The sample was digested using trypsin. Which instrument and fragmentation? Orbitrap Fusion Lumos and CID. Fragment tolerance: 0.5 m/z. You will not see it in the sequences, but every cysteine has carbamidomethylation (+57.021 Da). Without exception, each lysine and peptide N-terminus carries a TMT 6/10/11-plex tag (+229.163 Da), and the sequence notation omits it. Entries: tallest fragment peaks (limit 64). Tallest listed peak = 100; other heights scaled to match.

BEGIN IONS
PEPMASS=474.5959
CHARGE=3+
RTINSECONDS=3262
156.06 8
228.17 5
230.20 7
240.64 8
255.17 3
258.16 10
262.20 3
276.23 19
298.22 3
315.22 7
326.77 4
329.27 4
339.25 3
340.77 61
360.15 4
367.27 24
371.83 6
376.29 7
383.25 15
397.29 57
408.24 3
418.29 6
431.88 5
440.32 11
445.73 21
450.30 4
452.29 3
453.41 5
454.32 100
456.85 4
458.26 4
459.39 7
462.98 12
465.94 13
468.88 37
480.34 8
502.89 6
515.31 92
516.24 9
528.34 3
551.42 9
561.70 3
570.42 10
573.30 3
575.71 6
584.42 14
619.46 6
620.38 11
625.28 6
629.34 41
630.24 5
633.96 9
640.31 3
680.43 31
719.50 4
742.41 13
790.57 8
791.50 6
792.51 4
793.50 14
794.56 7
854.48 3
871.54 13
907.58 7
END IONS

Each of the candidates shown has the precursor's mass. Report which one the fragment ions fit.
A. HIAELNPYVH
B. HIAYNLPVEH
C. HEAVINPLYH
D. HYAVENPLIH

Answer A: HIAELNPYVH. b and y ions matched: 25 for A, 9 for B, 5 for C and 5 for D.

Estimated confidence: almost certain
Labelled peaks: y1 = 156.06 | b2^2+ = 240.64 | y2 = 255.17 | y4^2+ = 258.16 | b3^2+ = 276.23 | y5^2+ = 315.22 | a1 = 339.25 | b4^2+ = 340.77 | b1 = 367.27 | y6^2+ = 371.83 | b5^2+ = 397.29 | y3 = 418.29 | a2 = 452.29 | b6^2+ = 454.32 | y8-H2O^2+ = 462.98 | prec-H2O^3+ = 468.88 | b2 = 480.34 | b7^2+ = 502.89 | y4 = 515.31 | y4 isotope = 516.24 | y9^2+ = 528.34 | b3 = 551.42 | b8^2+ = 584.42 | y5 = 629.34 | y5 isotope = 630.24 | b9^2+ = 633.96 | b4 = 680.43 | y6 = 742.41 | b5 = 793.50 | b5 isotope = 794.56 | y7-NH3 = 854.48 | y7 = 871.54 | b6 = 907.58